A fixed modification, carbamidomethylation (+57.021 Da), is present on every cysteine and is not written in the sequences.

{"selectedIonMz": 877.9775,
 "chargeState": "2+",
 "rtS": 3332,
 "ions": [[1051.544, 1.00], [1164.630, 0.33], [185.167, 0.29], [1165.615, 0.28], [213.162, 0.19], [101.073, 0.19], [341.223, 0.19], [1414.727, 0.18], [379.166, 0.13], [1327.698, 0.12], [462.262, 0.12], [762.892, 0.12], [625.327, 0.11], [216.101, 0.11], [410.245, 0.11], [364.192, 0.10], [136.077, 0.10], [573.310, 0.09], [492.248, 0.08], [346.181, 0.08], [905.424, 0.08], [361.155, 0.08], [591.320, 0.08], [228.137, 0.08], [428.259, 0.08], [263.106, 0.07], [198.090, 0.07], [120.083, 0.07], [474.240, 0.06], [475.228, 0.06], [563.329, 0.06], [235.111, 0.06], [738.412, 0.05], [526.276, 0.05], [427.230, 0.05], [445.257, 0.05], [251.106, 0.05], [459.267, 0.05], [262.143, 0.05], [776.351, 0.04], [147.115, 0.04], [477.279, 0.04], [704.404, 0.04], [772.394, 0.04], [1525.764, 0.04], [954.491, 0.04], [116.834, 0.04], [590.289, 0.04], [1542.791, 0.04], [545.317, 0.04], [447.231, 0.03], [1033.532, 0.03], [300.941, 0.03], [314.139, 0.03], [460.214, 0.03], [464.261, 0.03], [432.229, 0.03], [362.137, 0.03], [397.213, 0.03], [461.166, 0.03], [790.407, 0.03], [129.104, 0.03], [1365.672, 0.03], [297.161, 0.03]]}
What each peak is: Imm-Q (101.073), y1-18 (129.104), Imm-Y (136.077), y1 (147.115), a2 (185.167), int QS-18 (198.090), b2 (213.162), int QS (216.101), int VQ (228.137), int SY (251.106), y2 (262.143), int PSE (314.139), b3 (341.223), int SYL-18 (346.181), int QSY-18 (361.155), int SYL (364.192), int QSY (379.166), b4-18 (410.245), b4 (428.259), y4 (462.262), int IYSL (477.279), int QSYL (492.248), y9(2+) (526.276), a5 (563.329), b5-18 (573.310), int PSEIY (590.289), b5 (591.320), y5 (625.327), b6 (704.404), y6 (738.412), y13-18(2+) (762.892), y8 (954.491), y9-18 (1033.532), y9 (1051.544), y10 (1164.630), y11 (1327.698), y12 (1414.727), y13-17 (1525.764), y13 (1542.791)
Candidate peptides:
- IVQSYLPSEIYSLDK (99%)
Molecular formula: C81H127N17O26
Cleavages seen: 11 of 14
Precursor neutral mass: 1753.940 Da

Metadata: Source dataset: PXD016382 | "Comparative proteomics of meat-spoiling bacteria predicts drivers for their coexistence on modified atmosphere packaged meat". Recorded for this sample: material: bacterial cells; medium: meat simulation medium; time: exponential growth phase. Protein digestion was performed with trypsin. The mass spectrometer used was Q Exactive HF-X, with HCD as the fragmentation method.